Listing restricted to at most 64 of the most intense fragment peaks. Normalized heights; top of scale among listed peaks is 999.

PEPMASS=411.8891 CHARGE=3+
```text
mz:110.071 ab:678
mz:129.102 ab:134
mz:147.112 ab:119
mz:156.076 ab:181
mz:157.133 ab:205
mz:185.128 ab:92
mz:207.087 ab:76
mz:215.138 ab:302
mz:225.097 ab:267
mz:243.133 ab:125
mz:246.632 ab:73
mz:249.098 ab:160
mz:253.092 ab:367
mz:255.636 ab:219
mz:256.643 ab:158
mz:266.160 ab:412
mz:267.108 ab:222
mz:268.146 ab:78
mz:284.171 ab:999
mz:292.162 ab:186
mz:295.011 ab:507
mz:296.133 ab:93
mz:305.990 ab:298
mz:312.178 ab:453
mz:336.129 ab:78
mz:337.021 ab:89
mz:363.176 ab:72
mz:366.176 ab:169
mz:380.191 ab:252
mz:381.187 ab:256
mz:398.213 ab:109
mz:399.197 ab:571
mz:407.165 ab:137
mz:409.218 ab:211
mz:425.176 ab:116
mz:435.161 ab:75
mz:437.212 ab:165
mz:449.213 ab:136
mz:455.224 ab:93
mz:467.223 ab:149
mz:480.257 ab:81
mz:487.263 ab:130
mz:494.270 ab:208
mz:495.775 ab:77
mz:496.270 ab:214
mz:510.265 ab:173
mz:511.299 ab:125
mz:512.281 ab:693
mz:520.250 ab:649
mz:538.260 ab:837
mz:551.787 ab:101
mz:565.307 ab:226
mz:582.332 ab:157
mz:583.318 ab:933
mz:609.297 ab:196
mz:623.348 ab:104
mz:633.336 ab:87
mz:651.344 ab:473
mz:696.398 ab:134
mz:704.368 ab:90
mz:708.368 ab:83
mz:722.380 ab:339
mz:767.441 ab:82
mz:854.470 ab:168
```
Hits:
* LEHSALAIN(+0.98)HK (99%)
Formula: C54H88N16O17 | Calculated monoisotopic mass: 1232.6513 Da | Precursor mass error: -4.7 ppm | Matched intensity: 78% | Backbone bonds with an ion: 9 of 10 | Order taken from the database: L1-E2
Assigned peaks: 147.112 (y1), 284.171 (y2), 399.197 (y3), 512.281 (y4), 256.643 (y4²⁺), 583.318 (y5), 292.162 (y5²⁺), 696.398 (y6), 767.441 (y7), 854.470 (y8), 496.270 (y9²⁺), 243.133 (b2), 380.191 (b3), 467.223 (b4), 538.260 (b5), 651.344 (b6), 722.380 (b7), 129.102 (y1-H2O), 266.160 (y2-H2O), 381.187 (y3-H2O), 494.270 (y4-H2O), 487.263 (y9-H2O²⁺), 551.787 (y10-H2O²⁺), 449.213 (b4-H2O), 520.250 (b5-H2O), 633.336 (b6-H2O), 704.368 (b7-H2O), 215.138 (a2), 510.265 (a5), 623.348 (a6), 157.133 (int. AL-CO), 185.128 (int. AL), 207.087 (int. HS-H2O), 225.097 (int. HS), 249.098 (int. EH-H2O), 253.092 (int. N(+0.98)H), 267.108 (int. EH), 296.133 (int. HSA), 366.176 (int. IN(+0.98)H), 409.218 (int. HSAL), 425.176 (int. EHSA), 437.212 (int. AIN(+0.98)H), 110.071 (Imm-H)

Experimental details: Sample: Homo sapiens. Fragmentation was done with HCD.